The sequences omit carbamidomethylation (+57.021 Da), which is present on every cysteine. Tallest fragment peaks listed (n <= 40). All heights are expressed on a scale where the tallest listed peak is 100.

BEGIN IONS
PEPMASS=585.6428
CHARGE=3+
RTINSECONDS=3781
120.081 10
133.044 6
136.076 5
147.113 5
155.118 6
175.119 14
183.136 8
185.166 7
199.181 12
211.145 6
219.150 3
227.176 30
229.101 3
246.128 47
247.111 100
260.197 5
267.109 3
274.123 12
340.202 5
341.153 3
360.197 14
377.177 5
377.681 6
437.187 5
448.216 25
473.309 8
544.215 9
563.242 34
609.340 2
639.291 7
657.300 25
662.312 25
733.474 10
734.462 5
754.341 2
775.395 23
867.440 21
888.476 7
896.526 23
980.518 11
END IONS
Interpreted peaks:
ion	m/z
y1	175.119
y3	377.177
y4	448.216
y5	563.242
y6	662.312
y7	775.395
y8	888.476
b2	267.109
b4	544.215
b5	657.300
b6^2	377.681
b7	867.440
b8	980.518
b5-H2O	639.291
immonium Y	136.076
ID: EHYNLPLILVDASDR
Probability correct: 99%
Modified residues: none | Elemental formula: C78H123N21O25 | Calculated monoisotopic mass: 1753.8999 Da | Mass error: +3.8 ppm | From protein: GMP synthase [glutamine-hydrolyzing] (guaA, Q577H0) | Taxon: Brucella abortus | Neutral mass: 1753.907 Da | Order not shown by the fragments: E1-H2, Y3-N4, S13-D14

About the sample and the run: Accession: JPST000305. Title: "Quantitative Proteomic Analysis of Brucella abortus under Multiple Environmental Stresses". Species of origin: Brucella abortus. Recorded for this sample: strain: 104-M; material: cells. The digest was prepared with trypsin. MS instrument: Q Exactive.